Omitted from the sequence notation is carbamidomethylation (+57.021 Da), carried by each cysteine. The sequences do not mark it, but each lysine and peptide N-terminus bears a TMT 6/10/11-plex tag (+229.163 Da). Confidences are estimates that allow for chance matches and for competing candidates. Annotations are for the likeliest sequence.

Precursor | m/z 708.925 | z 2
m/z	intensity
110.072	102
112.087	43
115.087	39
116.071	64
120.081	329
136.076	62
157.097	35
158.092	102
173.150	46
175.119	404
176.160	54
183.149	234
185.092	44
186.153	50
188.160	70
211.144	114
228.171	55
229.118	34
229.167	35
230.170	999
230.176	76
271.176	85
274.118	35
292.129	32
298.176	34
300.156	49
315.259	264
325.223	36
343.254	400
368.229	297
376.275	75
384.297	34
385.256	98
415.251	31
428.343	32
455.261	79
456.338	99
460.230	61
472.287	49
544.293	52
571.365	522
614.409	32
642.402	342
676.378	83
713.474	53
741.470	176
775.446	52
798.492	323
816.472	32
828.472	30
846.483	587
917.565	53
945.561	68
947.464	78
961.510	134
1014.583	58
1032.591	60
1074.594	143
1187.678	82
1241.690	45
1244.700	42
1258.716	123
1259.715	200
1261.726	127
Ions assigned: y(1) 175.12; y(3) 385.26; y(4) 472.29; y(6) 676.38; y(7) 775.45; y(8) 846.48; y(9) 961.51; y(10) 1074.59; b(1) 343.25; b(2) 456.34; b(3) 571.37; b(4) 642.40; b(5) 741.47; b(6) 798.49; b(7) 945.56; b(8) 1032.59; y(1)-NH3 158.09; y(2)-NH3 271.18; y(3)-NH3 368.23; y(4)-NH3 455.26; y(8)-H2O 828.47; b(8)-H2O 1014.58; a(1) 315.26; a(2) 428.34; a(4) 614.41; a(5) 713.47; a(7) 917.57; internal VG 157.10; internal PL-CO 183.15; internal SP 185.09; internal PL 211.14; internal ID 229.12; internal GFS-H2O 274.12; internal GFS 292.13; internal SPL 298.18; internal IDA 300.16; imm(R-NH3) 112.09; imm(F) 120.08; whole tag 230.17
Peptide call: LIDAVGFSPLR
Posterior probability: 99%
Mods: only the fixed ones | Elemental formula: C63[13C]4H110N15[15N]O17 | Calculated mass: 1415.8339 Da | Backbone bonds with an ion: 9 of 10 | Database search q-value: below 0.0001 | Species: Homo sapiens | Observed mass: 1415.835 Da | Order not shown by the fragments: P9-L10

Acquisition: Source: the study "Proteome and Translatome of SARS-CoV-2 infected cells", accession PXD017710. organism=Homo sapiens. Conditions of this sample: run type: fraction series; material: cells; fraction: 7. Protein cleavage by trypsin. How were the spectra acquired? On Q Exactive HF, using HCD.